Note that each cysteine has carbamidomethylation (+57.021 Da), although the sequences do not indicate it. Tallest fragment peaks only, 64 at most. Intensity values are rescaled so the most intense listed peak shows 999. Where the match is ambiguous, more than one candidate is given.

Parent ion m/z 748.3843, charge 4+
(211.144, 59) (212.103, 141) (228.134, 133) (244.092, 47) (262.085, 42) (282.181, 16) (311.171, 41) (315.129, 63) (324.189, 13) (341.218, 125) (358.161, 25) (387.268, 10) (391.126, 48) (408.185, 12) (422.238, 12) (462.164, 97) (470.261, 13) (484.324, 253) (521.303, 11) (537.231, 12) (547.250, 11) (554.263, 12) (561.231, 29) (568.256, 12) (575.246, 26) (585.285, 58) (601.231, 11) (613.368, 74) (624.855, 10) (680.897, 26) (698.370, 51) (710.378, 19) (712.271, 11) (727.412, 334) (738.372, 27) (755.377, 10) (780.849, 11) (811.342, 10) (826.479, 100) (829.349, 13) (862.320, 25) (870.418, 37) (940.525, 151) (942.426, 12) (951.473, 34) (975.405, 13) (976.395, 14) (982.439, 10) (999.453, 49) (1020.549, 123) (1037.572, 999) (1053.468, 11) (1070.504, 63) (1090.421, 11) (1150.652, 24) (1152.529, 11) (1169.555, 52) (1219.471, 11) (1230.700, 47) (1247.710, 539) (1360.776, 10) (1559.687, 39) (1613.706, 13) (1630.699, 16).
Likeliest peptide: NLIEDLGDEAVM[Oxidation]NEAIPLPNVNEPVLR (0.99)
Formula: C129H212N34O45S
Calculated mass: 2989.5067 Da
Mass error: +0.5 ppm
Intensity explained: 93%
Bond coverage: 20 of 26
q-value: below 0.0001
From protein: E3 ubiquitin ligase complex SCF subunit (SMACR_01944, A0A8S8ZGP0)
Protein positions: 37-63
Measured neutral mass: 2989.508 Da
Peaks accounted for:
(211.144, 59)[int IP] (212.103, 141)[int PN] (228.134, 133)[b2] (244.092, 47)[int NE] (262.085, 42)[int M[Oxidation]N] (282.181, 16)[int AIP] (311.171, 41)[int PNV] (315.129, 63)[int NEA] (324.189, 13)[b3-NH3] (341.218, 125)[b3] (358.161, 25)[int IED] (387.268, 10)[y3] (391.126, 48)[int M[Oxidation]NE] (408.185, 12)[?] (422.238, 12)[int PLPN] (462.164, 97)[int M[Oxidation]NEA] (470.261, 13)[b4] (484.324, 253)[y4] (521.303, 11)[int PLPNV] (537.231, 12)[?] (547.250, 11)[?] (554.263, 12)[?] (561.231, 29)[?] (568.256, 12)[b5-NH3] (575.246, 26)[?] (585.285, 58)[b5] (601.231, 11)[?] (613.368, 74)[y5] (624.855, 10)[?] (680.897, 26)[y12 2+] (698.370, 51)[b6] (710.378, 19)[y6-NH3] (712.271, 11)[?] (727.412, 334)[y6] (738.372, 27)[b7-NH3] (755.377, 10)[?] (780.849, 11)[?] (811.342, 10)[?] (826.479, 100)[y7] (829.349, 13)[?] (862.320, 25)[?] (870.418, 37)[b8] (940.525, 151)[y8] (942.426, 12)[?] (951.473, 34)[?] (975.405, 13)[?] (976.395, 14)[?] (982.439, 10)[b9-NH3] (999.453, 49)[b9] (1020.549, 123)[y9-NH3] (1037.572, 999)[y9] (1053.468, 11)[b10-NH3] (1070.504, 63)[b10] (1090.421, 11)[?] (1150.652, 24)[y10] (1152.529, 11)[b11-NH3] (1169.555, 52)[b11] (1219.471, 11)[?] (1230.700, 47)[y11-NH3] (1247.710, 539)[y11] (1360.776, 10)[y12] (1559.687, 39)[b14] (1613.706, 13)[b15-NH3] (1630.699, 16)[b15].

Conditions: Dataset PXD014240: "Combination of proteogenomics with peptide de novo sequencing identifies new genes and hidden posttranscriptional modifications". The sample originates from Sordaria macrospora. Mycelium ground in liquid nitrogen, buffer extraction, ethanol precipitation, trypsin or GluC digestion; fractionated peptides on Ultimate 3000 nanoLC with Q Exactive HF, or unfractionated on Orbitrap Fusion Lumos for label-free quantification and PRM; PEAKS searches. The enzyme used for digestion was trypsin.